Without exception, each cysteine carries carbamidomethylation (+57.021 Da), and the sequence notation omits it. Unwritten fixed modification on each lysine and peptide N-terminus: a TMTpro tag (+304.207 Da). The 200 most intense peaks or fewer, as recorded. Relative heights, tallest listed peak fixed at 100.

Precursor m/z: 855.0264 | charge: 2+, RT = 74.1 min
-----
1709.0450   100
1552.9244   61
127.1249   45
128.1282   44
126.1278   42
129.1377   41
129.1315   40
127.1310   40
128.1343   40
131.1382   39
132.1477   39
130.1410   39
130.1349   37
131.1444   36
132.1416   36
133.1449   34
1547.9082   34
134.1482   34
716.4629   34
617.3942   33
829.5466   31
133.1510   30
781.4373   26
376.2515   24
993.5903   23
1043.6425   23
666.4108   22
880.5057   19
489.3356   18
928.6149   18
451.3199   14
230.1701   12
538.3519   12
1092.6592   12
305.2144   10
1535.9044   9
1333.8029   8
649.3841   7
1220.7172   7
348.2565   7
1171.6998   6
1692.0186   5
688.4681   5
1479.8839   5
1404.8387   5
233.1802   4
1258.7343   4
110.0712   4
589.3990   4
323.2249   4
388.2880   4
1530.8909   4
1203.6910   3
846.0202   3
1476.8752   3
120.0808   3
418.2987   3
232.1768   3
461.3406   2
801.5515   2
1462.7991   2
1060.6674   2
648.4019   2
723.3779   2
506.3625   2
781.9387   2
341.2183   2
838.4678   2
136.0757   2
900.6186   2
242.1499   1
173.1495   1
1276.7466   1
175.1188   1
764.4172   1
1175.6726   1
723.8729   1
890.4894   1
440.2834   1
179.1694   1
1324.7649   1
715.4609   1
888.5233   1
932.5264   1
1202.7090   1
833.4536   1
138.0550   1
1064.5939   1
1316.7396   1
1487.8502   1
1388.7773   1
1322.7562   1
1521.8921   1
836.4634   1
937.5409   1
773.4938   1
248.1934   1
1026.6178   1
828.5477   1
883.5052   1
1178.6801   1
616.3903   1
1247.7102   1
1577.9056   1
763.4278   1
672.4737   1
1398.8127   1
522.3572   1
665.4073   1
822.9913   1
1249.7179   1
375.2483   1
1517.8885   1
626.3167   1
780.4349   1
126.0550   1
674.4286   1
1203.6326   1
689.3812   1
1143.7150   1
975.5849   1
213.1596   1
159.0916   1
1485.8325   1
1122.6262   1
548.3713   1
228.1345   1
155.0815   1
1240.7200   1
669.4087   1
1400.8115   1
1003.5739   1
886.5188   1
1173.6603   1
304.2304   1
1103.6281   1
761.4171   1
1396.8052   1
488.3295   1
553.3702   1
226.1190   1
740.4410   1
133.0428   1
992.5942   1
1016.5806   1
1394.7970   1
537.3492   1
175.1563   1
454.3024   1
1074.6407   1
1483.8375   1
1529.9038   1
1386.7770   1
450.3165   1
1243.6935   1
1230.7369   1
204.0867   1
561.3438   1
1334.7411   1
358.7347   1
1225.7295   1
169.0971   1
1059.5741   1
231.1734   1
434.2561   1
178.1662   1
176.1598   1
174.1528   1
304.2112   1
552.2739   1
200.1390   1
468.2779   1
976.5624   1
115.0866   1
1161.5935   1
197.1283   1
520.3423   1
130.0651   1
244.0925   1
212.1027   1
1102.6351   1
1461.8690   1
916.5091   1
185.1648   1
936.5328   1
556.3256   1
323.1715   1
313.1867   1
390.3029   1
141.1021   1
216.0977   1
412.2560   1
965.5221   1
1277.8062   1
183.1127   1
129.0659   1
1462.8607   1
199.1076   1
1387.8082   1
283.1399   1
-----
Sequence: ALQVLVDQSK
Assignment confidence: 0.99
PTMs: only the fixed ones
Formula: C64[13C]14H135N15[15N]4O22
Theoretical neutral mass: 1708.0380 Da
Precursor mass error: +0.1 ppm
Share of listed intensity explained: 82%
Precursor neutral mass: 1708.038 Da
Order not shown by the fragments: none
Peak annotations: tag reporter = 126.13, tag reporter = 127.12, tag reporter = 127.13, tag reporter = 128.13, tag reporter = 128.13, tag reporter = 129.13, tag reporter = 129.14, tag reporter = 130.13, tag reporter = 130.14, tag reporter = 131.14, tag reporter = 131.14, tag reporter = 132.14, tag reporter = 132.15, tag reporter = 133.14, tag reporter = 133.15, tag reporter = 134.15, VL-CO internal = 185.16, QV-CO internal = 200.14, VL internal = 213.16, QS internal = 216.10, QV internal = 228.13, LQ internal = 242.15, DQ internal = 244.09, tag ion = 305.21, LQV internal = 341.22, a1 = 348.26, b1 = 376.25, QVLV internal = 440.28, y1 = 451.32, LQVL internal = 454.30, a2 = 461.34, b2 = 489.34, y2-H2O = 520.34, y2 = 538.35, a3 = 589.40, b3 = 617.39, y3-H2O = 648.40, y3-NH3 = 649.38, y3 = 666.41, a4 = 688.47, b4 = 716.46, y4-H2O = 763.43, y4-NH3 = 764.42, y4 = 781.44, a5 = 801.55, b5 = 829.55, prec-H2O++ = 846.02, y5 = 880.51, a6 = 900.62, b6 = 928.61, y6-H2O = 975.58, y6-NH3 = 976.56, y6 = 993.59, b7-NH3 = 1026.62, b7 = 1043.64, y7-H2O = 1074.64, y7 = 1092.66, b8 = 1171.70, y8-H2O = 1202.71, y8-NH3 = 1203.69, y8 = 1220.72, a9 = 1230.74, b9-H2O = 1240.72, b9 = 1258.73, y9 = 1333.80, prec = 1709.05

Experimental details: Sample source (organism): Rattus norvegicus. Experimental condition: material: hippocampus; time: young adult (8 weeks old at start); tmt mix: ethanol gavage and water gavage rats; fraction: 13. The proteins underwent trypsin digestion. The mass spectrometer used for acquisition was Q Exactive HF.